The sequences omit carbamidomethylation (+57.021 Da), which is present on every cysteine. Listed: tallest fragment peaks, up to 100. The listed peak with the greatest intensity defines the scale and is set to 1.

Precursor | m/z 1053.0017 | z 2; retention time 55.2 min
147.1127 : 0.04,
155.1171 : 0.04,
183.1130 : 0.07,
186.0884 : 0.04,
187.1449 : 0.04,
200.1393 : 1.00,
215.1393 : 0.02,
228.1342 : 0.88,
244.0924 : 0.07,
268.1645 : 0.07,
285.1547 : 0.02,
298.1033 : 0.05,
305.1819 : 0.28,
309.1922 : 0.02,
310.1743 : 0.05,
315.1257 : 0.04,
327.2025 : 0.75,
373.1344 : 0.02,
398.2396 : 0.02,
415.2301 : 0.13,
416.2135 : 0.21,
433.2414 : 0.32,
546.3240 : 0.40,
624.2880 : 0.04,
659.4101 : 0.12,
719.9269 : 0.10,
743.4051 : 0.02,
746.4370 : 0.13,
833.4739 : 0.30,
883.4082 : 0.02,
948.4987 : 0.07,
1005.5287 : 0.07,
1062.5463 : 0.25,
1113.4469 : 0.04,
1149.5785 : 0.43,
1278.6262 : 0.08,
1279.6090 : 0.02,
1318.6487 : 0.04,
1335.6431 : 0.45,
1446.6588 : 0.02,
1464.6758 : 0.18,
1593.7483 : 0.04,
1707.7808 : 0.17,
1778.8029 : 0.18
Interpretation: NLVANEEGESGGDSSLLQGTK
Conf.: confident
Modifications: none; Molecular formula: C85H141N25O37; Monoisotopic mass: 2103.9920 Da; Intensity explained: 91%; Bonds covered: 17 of 20; Taxon: Arabidopsis thaliana; Neutral mass: 2103.989 Da; Residues whose order the peaks leave open: N1-L2, N5-E6, G19-T20
Ions assigned: y1 at 147.1127, y3 at 305.1819, y4 at 433.2414, y5 at 546.3240, y6 at 659.4101, y7 at 746.4370, y8 at 833.4739, y9 at 948.4987, y10 at 1005.5287, y11 at 1062.5463, y12 at 1149.5785, y13 at 1278.6262, y14 at 1335.6431, y15 at 1464.6758, y17 at 1707.7808, y18 at 1778.8029, b2 at 228.1342, b3 at 327.2025, b4 at 398.2396, y4-H2O at 415.2301, y4-NH3 at 416.2135, y15-H2O at 1446.6588, b3-H2O at 309.1922, b3-NH3 at 310.1743, a2 at 200.1393, internal AN at 186.0884, internal NE at 244.0924, internal VAN at 285.1547, internal NEE at 373.1344

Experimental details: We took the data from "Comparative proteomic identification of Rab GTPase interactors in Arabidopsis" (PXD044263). The sample is from Arabidopsis thaliana. Sample conditions: strain: Col-0; material: roots; treatment: naphthyl acetic acid; dose: 5 µM; time: 3 days after treatment (17 days growth); medium: 0.3x Murashige and Skoog, 1% sucrose, liquid; extract: anti-GFP co-immunoprecipitation of crosslinked microsomes. Protease: trypsin. Mass spectrometer: Q Exactive.